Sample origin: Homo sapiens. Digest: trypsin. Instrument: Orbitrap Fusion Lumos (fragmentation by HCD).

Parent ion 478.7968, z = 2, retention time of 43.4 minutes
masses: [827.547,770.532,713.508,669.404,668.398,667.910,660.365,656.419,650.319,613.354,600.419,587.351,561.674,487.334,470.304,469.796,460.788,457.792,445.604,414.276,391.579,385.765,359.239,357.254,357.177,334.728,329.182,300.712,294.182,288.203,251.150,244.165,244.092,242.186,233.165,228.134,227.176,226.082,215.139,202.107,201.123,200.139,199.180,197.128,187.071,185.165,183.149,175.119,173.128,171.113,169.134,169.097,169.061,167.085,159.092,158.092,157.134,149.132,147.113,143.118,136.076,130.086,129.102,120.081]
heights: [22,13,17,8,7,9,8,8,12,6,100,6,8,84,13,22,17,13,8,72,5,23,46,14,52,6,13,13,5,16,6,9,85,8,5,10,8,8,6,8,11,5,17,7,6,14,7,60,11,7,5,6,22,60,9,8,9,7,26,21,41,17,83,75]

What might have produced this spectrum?
(+42.01)-SGGLLKALR
Assignment confidence: almost certain, 99%

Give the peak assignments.
175.12 y1 | 288.20 y2 | 359.24 y3 | 487.33 y4 | 600.42 y5 | 300.71 y5^2 | 713.51 y6 | 357.25 y6^2 | 385.77 y7^2 | 827.55 y8 | 414.28 y8^2 | 187.07 b2 | 244.09 b3 | 357.18 b4 | 158.09 y1-NH3 | 470.30 y4-NH3 | 169.06 b2-H2O | 226.08 b3-H2O | 329.18 a4 | 469.80 precursor-H2O^2 | 143.12 internal-GL-CO | 171.11 internal-GL | 199.18 internal-LL-CO | 200.14 internal-KA | 227.18 internal-LL | 228.13 internal-GGL | 242.19 internal-LK

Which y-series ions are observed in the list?
y1, y2, y3, y4, y5, y6, y7 and y8.

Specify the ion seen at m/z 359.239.
Assignment for m/z 359.239: y3, i.e. the last 3 residues (ALR), charge 1+.